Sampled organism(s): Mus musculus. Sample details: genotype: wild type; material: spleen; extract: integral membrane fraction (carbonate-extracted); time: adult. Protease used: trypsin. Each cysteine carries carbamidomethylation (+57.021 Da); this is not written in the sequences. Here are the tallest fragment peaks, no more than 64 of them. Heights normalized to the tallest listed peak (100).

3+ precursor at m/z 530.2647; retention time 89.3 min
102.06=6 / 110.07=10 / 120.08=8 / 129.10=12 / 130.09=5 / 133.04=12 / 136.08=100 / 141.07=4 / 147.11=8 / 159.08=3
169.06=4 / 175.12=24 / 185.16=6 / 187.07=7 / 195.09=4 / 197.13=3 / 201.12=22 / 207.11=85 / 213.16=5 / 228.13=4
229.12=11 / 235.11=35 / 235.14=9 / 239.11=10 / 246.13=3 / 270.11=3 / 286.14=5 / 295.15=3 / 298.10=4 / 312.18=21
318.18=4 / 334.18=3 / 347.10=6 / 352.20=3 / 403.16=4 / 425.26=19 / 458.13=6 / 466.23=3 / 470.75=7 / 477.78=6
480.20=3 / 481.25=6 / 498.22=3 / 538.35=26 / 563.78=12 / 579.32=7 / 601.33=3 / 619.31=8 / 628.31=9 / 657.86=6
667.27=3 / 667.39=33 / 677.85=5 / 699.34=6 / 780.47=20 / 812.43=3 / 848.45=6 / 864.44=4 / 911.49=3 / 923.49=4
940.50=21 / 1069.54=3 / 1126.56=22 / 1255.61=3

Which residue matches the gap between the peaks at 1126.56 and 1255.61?
Difference 129.05, in line with glutamate (E) (residue mass 129.04).

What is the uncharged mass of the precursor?
A neutral mass of 1587.772 Da follows from (m/z − 1.00728) × 3.

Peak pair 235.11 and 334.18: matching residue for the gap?
The gap comes to 99.07. The residue that fits is valine (V), residue mass 99.07.

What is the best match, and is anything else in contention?
AYVEGECLELLHR (confidence 0.99)

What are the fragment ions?
102.06 -> imm E, 110.07 -> imm H, 133.04 -> imm C(cam), 136.08 -> imm Y, 159.08 -> internal EG-CO, 169.06 -> internal EG-H2O, 175.12 -> y(1), 187.07 -> internal EG, 201.12 -> internal VE-CO, 207.11 -> a(2), 229.12 -> internal VE, 235.11 -> b(2), 286.14 -> internal VEG, 295.15 -> y(2)-NH3, 312.18 -> y(2), 334.18 -> b(3), 347.10 -> internal GEC, 403.16 -> internal ECL, 425.26 -> y(3), 470.75 -> y(7)^2+, 538.35 -> y(4), 563.78 -> y(9)^2+, 619.31 -> y(10)-H2O^2+, 628.31 -> y(10)^2+, 667.39 -> y(5), 677.85 -> y(11)^2+, 780.47 -> y(6), 940.50 -> y(7), 1069.54 -> y(8), 1126.56 -> y(9), 1255.61 -> y(10)

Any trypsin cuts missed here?
Missed sites: 0.